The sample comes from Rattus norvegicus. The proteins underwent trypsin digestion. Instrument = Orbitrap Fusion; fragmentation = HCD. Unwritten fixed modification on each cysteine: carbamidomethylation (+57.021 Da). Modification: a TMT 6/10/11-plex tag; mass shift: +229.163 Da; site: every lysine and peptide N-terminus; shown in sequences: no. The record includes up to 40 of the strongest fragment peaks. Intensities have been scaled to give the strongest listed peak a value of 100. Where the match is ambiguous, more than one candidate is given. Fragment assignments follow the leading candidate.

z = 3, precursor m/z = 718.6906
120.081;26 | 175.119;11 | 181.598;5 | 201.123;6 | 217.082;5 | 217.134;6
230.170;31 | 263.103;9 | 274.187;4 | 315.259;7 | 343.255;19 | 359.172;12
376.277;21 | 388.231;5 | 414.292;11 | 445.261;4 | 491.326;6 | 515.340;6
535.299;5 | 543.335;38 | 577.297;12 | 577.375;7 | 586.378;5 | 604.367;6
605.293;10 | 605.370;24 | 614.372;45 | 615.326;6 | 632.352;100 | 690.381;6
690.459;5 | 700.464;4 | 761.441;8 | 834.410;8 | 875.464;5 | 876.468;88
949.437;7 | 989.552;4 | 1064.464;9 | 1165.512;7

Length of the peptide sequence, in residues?
The peptide is 17 residues long.

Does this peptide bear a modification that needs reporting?
No.

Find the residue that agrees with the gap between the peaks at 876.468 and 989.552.
With a residue mass of 113.084, leucine or isoleucine (L/I) matches the gap of 113.084.

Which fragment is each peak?
y1 +R	175.12
y2 +V	274.19
y3 +N	388.23
y4 +F	535.30
y5 +P	632.35
y7 +SD	834.41
y8 +D	949.44
y9 +D	1064.46
y10 +T	1165.51
b1 +L	343.26
b2 +A	414.29
b3 +E	543.34
b4 +A	614.37
b5 +F	761.44
b6 +D	876.47
b7 +I	989.55
y5-17	615.33
a1	315.26
a3	515.34
a4	586.38
TD internal	217.08
FD internal	263.10
PFN internal	359.17
F immonium	120.08
whole tag	230.17

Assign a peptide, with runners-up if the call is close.
#1 LAEAFDITDDSDPFNVR - confident, 99%

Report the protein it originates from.
Nuclear transcription factor, X-box binding 1 (Nfx1, A0ABK0M1C8), residues 954 to 970.

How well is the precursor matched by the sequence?
Theory gives m/z 718.6899; the error is then +0.9 ppm.

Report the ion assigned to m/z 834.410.
The identity of the m/z 834.410 peak is y7: the last 7 residues (SDPFNVR), charge 1+.

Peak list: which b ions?
b1, b2, b3, b4, b5, b6 and b7.